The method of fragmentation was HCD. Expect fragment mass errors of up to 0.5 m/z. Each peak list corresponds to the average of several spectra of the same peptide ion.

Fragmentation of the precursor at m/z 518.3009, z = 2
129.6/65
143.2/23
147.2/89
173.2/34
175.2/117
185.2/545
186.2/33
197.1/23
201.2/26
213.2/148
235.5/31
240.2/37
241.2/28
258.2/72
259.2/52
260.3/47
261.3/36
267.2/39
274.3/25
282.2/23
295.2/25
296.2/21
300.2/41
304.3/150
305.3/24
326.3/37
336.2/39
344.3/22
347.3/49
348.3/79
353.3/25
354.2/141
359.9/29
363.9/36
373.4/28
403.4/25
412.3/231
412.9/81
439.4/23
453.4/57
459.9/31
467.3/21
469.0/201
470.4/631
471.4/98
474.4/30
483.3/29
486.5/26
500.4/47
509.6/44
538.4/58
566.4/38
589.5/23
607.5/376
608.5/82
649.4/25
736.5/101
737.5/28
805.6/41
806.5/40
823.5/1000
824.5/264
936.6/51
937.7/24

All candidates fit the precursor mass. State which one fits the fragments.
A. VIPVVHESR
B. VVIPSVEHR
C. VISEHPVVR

C: VISEHPVVR. Matched b and y ions by option: 7 for A, 3 for B and 15 for C.

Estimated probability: 0.99
Fragment ions:
823.5 → y7
470.4 → y4
185.2 → a2
607.5 → y5
824.5 → y7 isotope
412.3 → y7++ or b4-NH3
469.0 → y8++
304.3 → y5++
213.2 → b2
175.2 → y1
736.5 → y6
471.4 → y4 isotope
608.5 → y5 isotope
538.4 → a5
453.4 → y4-NH3
936.6 → y8
300.2 → b3
805.6 → y7-H2O
566.4 → b5
737.5 → y6 isotope
373.4 → y3
274.3 → y2
937.7 → y8 isotope
282.2 → b3-H2O